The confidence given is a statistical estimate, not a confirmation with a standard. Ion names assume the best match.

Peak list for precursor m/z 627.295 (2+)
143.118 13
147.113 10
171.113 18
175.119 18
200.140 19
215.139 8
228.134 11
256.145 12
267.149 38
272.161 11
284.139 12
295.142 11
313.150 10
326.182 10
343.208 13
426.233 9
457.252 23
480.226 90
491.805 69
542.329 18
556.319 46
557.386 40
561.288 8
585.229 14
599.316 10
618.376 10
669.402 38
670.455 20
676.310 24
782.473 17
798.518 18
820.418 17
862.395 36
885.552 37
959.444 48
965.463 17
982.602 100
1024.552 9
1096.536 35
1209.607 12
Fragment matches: 147.113 y1, 267.149 a2, 295.142 b2, 480.226 y8^2, 561.288 y5, 585.229 internal PWDAD, 676.310 y6, 862.395 y7, 959.444 y8
Proposed peptides:
* FFPWDADVEK [0.99]
Modified residues: none
Elemental formula: C61H80N12O17
Explained intensity: 28%
Order not fixed by the main ion series: A6-E9

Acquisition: The sample was sourced from Arabidopsis thaliana. Experimental condition: strain: PSB-D; material: cell suspension culture. The digestion used trypsin. The data come from Q Exactive.